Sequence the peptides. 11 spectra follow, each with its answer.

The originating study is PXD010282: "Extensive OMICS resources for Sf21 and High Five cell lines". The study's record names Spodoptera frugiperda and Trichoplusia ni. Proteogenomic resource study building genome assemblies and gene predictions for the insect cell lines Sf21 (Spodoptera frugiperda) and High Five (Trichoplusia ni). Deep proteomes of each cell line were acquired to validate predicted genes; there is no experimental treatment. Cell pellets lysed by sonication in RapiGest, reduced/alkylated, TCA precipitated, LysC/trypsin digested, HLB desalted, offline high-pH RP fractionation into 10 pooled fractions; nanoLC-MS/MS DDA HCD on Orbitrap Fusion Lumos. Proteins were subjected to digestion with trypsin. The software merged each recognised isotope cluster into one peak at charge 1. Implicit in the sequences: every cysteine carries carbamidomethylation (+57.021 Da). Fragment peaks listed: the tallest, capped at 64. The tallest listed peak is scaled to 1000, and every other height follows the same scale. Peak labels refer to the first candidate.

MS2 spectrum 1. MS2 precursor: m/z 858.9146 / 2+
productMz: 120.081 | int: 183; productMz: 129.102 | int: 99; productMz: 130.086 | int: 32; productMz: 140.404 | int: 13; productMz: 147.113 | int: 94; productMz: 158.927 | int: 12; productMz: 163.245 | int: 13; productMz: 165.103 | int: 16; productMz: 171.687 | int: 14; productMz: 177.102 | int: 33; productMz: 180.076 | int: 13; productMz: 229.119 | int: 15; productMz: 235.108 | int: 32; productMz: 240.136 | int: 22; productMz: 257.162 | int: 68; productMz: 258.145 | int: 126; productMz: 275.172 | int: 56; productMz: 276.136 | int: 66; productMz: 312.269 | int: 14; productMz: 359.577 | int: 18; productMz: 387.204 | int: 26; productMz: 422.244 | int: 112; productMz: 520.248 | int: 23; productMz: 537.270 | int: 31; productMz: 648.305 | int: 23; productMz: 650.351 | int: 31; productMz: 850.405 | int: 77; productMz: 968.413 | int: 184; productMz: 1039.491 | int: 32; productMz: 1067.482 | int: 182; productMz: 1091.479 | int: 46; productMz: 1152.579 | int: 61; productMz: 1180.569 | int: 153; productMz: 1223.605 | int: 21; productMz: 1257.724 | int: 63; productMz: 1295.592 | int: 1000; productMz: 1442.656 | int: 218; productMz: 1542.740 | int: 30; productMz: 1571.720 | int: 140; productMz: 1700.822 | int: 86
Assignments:
- 147.11: y1 +K
- 275.17: y2 +Q
- 422.24: y3 +F
- 537.27: y4 +D
- 650.35: y5 +L
- 968.41: b8
- 1067.48: b9 +V
- 1180.57: b10 +L
- 1295.59: b11 +D
- 648.31: b11^2
- 1442.66: b12 +F
- 129.10: y1-H2O
- 130.09: y1-NH3
- 257.16: y2-H2O
- 258.15: y2-NH3
- 520.25: y4-NH3
- 177.10: a2
- 1039.49: a9
- 850.41: precursor-NH3^2
- 229.12: EV internal
- 276.14: FQ internal
- 120.08: immonium F
Proposed sequence: GFGEERYEVLDFQK (90%)

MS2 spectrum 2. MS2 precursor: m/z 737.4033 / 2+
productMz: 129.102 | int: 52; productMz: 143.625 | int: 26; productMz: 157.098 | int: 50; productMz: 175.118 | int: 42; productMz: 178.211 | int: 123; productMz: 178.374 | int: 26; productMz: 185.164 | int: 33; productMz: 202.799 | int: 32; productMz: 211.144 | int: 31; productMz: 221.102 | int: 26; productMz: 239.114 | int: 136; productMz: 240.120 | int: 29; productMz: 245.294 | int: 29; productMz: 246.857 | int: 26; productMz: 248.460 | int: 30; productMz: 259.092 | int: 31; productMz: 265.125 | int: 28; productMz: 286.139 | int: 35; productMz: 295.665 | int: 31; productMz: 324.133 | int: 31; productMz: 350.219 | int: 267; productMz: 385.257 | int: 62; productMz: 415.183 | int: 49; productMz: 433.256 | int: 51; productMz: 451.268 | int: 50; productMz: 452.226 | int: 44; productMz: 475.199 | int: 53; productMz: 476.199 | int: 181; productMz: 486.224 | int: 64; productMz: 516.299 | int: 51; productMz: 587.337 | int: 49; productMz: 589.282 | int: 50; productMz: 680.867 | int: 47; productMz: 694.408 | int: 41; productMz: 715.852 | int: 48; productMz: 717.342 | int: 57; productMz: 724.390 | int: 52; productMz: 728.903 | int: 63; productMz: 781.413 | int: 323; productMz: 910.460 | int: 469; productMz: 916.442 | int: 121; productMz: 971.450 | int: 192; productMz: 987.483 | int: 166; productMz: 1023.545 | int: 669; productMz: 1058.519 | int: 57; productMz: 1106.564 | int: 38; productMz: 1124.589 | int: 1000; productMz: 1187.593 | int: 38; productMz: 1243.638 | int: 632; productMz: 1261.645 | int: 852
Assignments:
- 175.12: y1 +R
- 385.26: y3 +PI
- 516.30: y4 +M
- 587.34: y5 +A
- 724.39: y6 +H
- 781.41: y7 +G
- 910.46: y8 +E
- 1023.55: y9 +L
- 1124.59: y10 +T
- 1261.65: y11 +H
- 680.87: y12^2 +V
- 350.22: b3 +LVH
- 451.27: b4 +T
- 1106.56: y10-H2O
- 1243.64: y11-H2O
- 433.26: b4-H2O
- 185.16: a2
- 728.90: precursor-NH3^2
- 211.14: PI internal
- 221.10: HT-H2O internal
- 239.11: HT internal
- 324.13: EGH internal
Proposed sequence: LVHTLEGHAMPIR (99%)

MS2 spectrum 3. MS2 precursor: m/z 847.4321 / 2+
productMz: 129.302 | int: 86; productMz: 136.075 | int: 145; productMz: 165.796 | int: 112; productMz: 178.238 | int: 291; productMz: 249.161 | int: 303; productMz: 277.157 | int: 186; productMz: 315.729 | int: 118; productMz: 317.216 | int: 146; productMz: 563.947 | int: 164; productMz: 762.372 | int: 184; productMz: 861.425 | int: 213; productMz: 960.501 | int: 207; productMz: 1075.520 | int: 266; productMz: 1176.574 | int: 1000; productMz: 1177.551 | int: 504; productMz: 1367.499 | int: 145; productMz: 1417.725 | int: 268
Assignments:
- 762.37: y6
- 861.43: y7 +V
- 960.50: y8 +V
- 1075.52: y9 +D
- 1176.57: y10 +T
- 1417.73: y13 +AGI
- 277.16: b2 +IY
- 249.16: a2
- 136.08: immonium Y
Proposed sequence: IYAGITDVVQDLCAR (90%)

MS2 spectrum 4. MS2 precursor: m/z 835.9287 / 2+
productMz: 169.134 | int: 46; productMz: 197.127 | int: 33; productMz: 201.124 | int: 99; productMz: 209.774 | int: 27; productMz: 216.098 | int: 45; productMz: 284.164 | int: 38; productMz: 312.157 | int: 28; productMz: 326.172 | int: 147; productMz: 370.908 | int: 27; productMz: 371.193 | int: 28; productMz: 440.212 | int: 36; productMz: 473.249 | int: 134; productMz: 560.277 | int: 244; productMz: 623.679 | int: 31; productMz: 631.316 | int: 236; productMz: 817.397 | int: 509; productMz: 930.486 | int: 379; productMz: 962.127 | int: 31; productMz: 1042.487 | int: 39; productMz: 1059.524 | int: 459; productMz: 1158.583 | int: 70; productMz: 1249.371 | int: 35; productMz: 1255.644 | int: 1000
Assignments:
- 473.25: y4
- 560.28: y5 +S
- 631.32: y6 +A
- 817.40: y7 +W
- 930.49: y8 +L
- 1059.52: y9 +E
- 1158.58: y10 +V
- 1255.64: y11 +P
- 201.12: b2 +VT
- 1042.49: y9-NH3
- 284.16: b3-H2O
- 169.13: PV-CO internal
- 197.13: PV internal
- 216.10: TN internal
- 326.17: PVE internal
- 440.21: NPVE internal
Proposed sequence: VTTNPVELWASPNSR (99%)

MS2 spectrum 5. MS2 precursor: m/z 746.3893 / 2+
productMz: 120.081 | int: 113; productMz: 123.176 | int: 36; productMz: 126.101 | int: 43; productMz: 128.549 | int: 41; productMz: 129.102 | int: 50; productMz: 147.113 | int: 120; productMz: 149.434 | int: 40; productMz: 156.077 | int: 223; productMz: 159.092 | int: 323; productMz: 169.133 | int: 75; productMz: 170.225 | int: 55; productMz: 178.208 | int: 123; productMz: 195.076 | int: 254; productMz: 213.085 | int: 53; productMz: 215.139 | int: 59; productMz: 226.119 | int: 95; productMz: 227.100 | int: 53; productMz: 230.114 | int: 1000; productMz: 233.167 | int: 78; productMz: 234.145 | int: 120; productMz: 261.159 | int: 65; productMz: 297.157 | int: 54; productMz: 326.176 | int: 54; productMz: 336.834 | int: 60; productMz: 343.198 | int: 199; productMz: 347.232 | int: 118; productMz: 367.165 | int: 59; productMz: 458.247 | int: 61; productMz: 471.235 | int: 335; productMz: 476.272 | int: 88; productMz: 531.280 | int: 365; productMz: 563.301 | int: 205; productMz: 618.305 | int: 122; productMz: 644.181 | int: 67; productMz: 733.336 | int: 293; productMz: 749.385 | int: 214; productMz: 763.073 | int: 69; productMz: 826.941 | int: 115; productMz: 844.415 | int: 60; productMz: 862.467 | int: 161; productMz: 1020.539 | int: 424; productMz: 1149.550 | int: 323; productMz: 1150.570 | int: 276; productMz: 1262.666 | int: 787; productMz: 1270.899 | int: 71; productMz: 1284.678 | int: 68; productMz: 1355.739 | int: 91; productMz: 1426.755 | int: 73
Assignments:
- 147.11: y1 +K
- 234.15: y2 +S
- 347.23: y3 +L
- 476.27: y4 +E
- 563.30: y5 +S
- 749.39: y6 +W
- 862.47: y7 +L
- 1020.54: y9 +SA
- 1262.67: y11 +LE
- 230.11: b2 +TQ
- 343.20: b3 +L
- 129.10: y1-H2O
- 458.25: y8-H2O^2
- 213.09: b2-NH3
- 159.09: immonium W
Proposed sequence: TQLESALWSELSK (99%)

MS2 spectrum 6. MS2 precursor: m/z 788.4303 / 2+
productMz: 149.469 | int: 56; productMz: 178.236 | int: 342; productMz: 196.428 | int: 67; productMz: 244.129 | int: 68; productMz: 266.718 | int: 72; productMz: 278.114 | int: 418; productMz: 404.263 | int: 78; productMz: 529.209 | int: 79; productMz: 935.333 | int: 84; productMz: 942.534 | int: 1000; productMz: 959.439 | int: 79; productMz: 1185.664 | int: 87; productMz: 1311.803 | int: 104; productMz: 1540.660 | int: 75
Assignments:
- 404.26: y3 +TRK
- 942.53: y8
- 1185.66: y10 +DK
- 278.11: b2 +YN
- 244.13: DK internal
Proposed sequence: YNIDKPQALETRK (90%)

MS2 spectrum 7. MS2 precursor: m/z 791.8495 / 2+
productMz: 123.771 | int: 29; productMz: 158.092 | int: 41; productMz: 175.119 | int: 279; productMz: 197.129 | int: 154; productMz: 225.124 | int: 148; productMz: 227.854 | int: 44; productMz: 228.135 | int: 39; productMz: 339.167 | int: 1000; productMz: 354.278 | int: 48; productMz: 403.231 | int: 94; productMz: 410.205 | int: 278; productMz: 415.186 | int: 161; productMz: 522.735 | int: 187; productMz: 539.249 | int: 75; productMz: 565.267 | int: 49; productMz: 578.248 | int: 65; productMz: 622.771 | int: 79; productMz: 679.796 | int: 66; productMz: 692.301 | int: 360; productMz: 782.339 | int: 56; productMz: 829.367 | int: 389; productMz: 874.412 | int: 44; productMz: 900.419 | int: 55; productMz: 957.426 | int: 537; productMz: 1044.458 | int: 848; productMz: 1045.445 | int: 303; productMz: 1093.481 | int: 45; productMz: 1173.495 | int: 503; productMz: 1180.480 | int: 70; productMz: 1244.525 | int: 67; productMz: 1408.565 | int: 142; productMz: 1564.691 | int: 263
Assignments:
- 175.12: y1 +R
- 403.23: y3 +LD
- 692.30: y5 +CE
- 829.37: y6 +H
- 957.43: y8 +GA
- 1044.46: y9 +S
- 522.74: y9^2
- 1173.50: y10 +E
- 1244.53: y11 +A
- 622.77: y11^2
- 679.80: y12^2 +N
- 225.12: b2 +(-17.03)-QI
- 339.17: b3 +N
- 410.21: b4 +A
- 539.25: b5 +E
- 1180.48: b11
- 1408.57: b13 +LD
- 158.09: y1-NH3
- 578.25: y10-H2O^2
- 197.13: a2
- 228.14: IN internal
Proposed sequence: (-17.03)-QINAESGAHCELDR (99%)

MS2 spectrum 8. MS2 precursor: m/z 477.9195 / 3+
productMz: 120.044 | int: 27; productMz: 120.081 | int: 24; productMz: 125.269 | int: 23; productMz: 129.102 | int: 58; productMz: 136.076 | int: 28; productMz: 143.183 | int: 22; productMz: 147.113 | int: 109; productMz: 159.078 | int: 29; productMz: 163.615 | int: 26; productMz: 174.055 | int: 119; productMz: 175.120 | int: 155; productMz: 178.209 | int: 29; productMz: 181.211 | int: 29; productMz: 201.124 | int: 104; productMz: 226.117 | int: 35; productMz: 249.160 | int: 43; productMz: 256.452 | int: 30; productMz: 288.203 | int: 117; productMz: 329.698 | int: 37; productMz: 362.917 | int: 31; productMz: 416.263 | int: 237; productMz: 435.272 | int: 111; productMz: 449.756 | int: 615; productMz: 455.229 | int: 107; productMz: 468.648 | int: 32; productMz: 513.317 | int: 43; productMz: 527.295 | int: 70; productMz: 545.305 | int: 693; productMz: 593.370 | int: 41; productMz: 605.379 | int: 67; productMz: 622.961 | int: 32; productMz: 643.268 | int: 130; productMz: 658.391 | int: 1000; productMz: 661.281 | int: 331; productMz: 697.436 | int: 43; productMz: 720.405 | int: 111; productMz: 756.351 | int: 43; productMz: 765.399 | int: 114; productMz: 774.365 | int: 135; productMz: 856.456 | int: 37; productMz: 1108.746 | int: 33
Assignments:
- 175.12: y1 +R
- 288.20: y2 +L
- 416.26: y3 +Q
- 545.31: y4 +E
- 658.39: y5 +L
- 329.70: y5^2
- 661.28: b6
- 774.37: b7 +I
- 527.30: y4-H2O
- 226.12: b2-NH3
- 643.27: b6-H2O
- 756.35: b7-H2O
- 201.12: SI internal
Proposed sequence: NKTDDSILEQLR (98%)

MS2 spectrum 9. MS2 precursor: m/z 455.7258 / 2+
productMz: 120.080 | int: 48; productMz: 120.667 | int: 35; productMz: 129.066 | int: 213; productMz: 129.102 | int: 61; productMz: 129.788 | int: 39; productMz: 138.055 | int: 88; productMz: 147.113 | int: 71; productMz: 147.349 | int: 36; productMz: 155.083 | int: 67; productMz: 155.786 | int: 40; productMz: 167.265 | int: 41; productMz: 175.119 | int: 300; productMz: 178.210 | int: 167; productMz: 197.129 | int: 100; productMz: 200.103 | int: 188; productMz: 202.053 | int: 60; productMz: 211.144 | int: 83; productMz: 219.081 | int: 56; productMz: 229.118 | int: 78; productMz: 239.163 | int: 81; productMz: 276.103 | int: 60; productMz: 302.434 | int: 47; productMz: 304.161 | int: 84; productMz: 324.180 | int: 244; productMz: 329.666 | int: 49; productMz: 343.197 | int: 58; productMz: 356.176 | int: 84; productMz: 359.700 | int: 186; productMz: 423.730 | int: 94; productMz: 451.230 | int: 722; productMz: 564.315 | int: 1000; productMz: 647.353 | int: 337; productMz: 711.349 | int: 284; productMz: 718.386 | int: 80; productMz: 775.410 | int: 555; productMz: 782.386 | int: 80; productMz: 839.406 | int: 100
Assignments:
- 175.12: y1 +R
- 304.16: y2 +E
- 451.23: y3 +F
- 564.32: y4 +L
- 711.35: y5 +M(+15.99)
- 356.18: y5^2
- 782.39: y6 +A
- 839.41: y7 +G
- 129.07: b2 +AG
- 200.10: b3 +A
- 647.35: y5-CH4SO
- 324.18: y5-CH4SO^2
- 718.39: y6-CH4SO
- 775.41: y7-CH4SO
- 423.73: precursor-CH4SO^2
- 219.08: AM(+15.99) internal
- 276.10: GAM(+15.99) internal
- 120.08: immonium F
Proposed sequence: AGAM(+15.99)LFER (99%)

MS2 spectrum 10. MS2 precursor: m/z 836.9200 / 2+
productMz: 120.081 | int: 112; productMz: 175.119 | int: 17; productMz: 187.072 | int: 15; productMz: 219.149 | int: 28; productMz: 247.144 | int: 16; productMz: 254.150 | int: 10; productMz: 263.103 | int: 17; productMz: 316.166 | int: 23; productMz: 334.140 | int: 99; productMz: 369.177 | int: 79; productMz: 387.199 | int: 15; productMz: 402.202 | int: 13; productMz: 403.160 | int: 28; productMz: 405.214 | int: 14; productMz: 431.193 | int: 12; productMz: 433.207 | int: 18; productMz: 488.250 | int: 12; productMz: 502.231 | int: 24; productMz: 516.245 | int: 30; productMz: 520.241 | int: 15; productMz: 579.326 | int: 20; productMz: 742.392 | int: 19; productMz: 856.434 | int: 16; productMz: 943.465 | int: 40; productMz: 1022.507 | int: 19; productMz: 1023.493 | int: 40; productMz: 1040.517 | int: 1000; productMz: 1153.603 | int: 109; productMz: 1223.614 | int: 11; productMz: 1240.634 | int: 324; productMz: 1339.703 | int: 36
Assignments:
- 175.12: y1 +R
- 579.33: y5
- 742.39: y6 +Y
- 856.43: y7 +N
- 943.47: y8 +S
- 1040.52: y9 +P
- 1153.60: y10 +L
- 1240.63: y11 +S
- 1339.70: y12 +V
- 187.07: b2 +AD
- 334.14: b3 +F
- 433.21: b4 +V
- 520.24: b5 +S
- 1022.51: y9-H2O
- 1023.49: y9-NH3
- 1223.61: y11-NH3
- 502.23: b5-H2O
- 405.21: a4
- 219.15: FV-CO internal
- 247.14: FV internal
- 263.10: DF internal
- 120.08: immonium F
Proposed sequence: ADFVSLPSNYGYLAR (99%)

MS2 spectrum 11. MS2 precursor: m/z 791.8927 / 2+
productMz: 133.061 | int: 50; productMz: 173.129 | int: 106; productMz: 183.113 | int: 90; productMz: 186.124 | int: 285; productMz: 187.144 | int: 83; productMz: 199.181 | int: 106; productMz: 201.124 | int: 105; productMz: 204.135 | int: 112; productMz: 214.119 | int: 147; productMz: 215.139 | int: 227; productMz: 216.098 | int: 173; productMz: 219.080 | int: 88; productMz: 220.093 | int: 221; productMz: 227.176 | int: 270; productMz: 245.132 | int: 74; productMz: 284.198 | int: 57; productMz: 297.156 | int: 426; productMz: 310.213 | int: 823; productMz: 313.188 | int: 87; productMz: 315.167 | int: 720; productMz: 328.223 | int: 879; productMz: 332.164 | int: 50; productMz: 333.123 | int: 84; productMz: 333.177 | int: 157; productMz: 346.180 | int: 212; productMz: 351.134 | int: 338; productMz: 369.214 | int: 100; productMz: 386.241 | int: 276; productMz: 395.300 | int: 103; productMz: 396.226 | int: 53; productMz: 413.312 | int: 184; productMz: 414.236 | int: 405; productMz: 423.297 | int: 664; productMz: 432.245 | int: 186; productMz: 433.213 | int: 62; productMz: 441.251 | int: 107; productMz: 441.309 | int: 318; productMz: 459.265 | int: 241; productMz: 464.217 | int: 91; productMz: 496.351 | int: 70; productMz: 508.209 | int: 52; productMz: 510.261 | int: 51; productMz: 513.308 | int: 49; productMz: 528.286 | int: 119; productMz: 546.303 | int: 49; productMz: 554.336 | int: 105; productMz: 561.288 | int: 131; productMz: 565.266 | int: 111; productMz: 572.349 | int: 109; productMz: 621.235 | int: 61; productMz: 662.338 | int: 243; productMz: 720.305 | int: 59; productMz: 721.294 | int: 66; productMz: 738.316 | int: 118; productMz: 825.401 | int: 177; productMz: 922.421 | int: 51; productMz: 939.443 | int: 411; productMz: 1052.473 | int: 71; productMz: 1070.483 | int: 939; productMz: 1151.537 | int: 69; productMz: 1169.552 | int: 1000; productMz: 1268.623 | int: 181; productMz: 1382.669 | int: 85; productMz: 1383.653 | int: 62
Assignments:
- 204.14: y2 +GK
- 333.18: y3 +E
- 432.25: y4 +V
- 561.29: y5 +E
- 662.34: y6 +T
- 825.40: y7 +Y
- 939.44: y8 +N
- 1070.48: y9 +M
- 1169.55: y10 +V
- 1268.62: y11 +V
- 1382.67: y12 +N
- 201.12: b2 +VT
- 315.17: b3 +N
- 414.24: b4 +V
- 513.31: b5 +V
- 1151.54: b10
- 186.12: y2-H2O
- 922.42: y8-NH3
- 1052.47: y9-H2O
- 183.11: b2-H2O
- 297.16: b3-H2O
- 396.23: b4-H2O
- 173.13: a2
- 386.24: a4
- 214.12: NV internal
- 216.10: TN internal
- 313.19: NVV internal
Proposed sequence: VTNVVMNYTEVEGK (99%)